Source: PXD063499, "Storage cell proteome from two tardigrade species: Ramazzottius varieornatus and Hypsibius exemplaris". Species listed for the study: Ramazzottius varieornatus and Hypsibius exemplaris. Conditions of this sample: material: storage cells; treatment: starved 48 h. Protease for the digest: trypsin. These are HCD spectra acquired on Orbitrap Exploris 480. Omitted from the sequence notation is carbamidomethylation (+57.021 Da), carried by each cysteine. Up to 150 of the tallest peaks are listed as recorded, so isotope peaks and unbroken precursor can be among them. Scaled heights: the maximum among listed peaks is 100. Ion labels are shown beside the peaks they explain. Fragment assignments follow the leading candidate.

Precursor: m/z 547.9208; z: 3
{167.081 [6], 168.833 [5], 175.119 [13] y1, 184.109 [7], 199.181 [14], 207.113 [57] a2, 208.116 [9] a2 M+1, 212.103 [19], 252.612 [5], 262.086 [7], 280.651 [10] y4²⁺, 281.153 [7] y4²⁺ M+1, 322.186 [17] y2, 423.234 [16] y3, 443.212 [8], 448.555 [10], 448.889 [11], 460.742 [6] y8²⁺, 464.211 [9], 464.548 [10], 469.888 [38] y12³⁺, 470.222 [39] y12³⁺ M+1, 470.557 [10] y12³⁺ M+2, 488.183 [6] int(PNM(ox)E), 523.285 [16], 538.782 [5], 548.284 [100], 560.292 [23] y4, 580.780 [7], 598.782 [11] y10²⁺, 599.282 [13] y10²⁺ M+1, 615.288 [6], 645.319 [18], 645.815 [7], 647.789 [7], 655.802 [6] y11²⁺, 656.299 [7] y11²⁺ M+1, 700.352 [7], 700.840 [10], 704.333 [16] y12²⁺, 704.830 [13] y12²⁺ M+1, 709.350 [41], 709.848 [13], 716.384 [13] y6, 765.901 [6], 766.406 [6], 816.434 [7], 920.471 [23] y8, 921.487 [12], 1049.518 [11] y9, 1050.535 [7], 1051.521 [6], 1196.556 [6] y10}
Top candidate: AYPNM(ox)EGFGVHTFR
ID confidence: 99%
Modified residues: oxidation on M5
Mass error: +0.0 ppm
Intensity explained: 49%
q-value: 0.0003
Protein: Catalase (RvY_15726-1, A0A1D1VXF6)
Location: 258-271
Protein's organism: Ramazzottius varieornatus
Order not shown by the fragments: A1-Y2, G7-F8, G9-V10